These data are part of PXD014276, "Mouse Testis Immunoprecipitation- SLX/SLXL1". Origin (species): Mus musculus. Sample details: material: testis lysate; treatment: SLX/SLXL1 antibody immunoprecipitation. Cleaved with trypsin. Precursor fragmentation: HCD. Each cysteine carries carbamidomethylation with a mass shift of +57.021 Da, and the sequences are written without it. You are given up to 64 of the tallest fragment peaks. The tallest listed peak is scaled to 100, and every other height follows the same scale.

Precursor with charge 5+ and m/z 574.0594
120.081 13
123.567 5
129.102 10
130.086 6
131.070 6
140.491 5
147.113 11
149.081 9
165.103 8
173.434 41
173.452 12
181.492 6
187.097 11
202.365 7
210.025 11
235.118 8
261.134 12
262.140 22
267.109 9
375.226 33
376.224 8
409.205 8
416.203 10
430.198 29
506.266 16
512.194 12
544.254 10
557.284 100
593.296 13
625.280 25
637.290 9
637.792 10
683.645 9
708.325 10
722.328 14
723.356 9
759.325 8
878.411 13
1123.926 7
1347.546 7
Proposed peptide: HENMLPHVEADEDIRDEQDSMLDK
How sure: 99%
Mods: none
Elemental formula: C117H184N34O46S2
Monoisotopic mass: 2865.2545 Da
Mass error: +2.1 ppm
Backbone bonds with an ion: 14 of 23
From protein: Predicted gene 10488 (Gm10488, Q4KL05)
Protein positions: 41-64
Order not fixed by the main ion series: H1-E2, N3-M4, V8-E9, A10-D11, E12-D13, I14-Q18
Ion assignments:
120.081 13 ?
123.567 5 ?
129.102 10 y(1)-H2O
130.086 6 y(1)-NH3
131.070 6 ?
140.491 5 ?
147.113 11 y(1)
149.081 9 ?
165.103 8 ?
173.434 41 ?
173.452 12 ?
181.492 6 ?
187.097 11 ?
202.365 7 ?
210.025 11 ?
235.118 8 ?
261.134 12 ?
262.140 22 y(2)
267.109 9 b(2)
375.226 33 y(3)
376.224 8 ?
409.205 8 ?
416.203 10 ?
430.198 29 b(7)(2+)
506.266 16 y(4)
512.194 12 b(4)
544.254 10 b(9)(2+)
557.284 100 ?
593.296 13 y(5)
625.280 25 b(5)
637.290 9 b(11)(2+)
637.792 10 b(11)(2+) M+1
683.645 9 ?
708.325 10 y(6)
722.328 14 b(6)
723.356 9 ?
759.325 8 b(13)(2+)
878.411 13 ?
1123.926 7 ?
1347.546 7 ?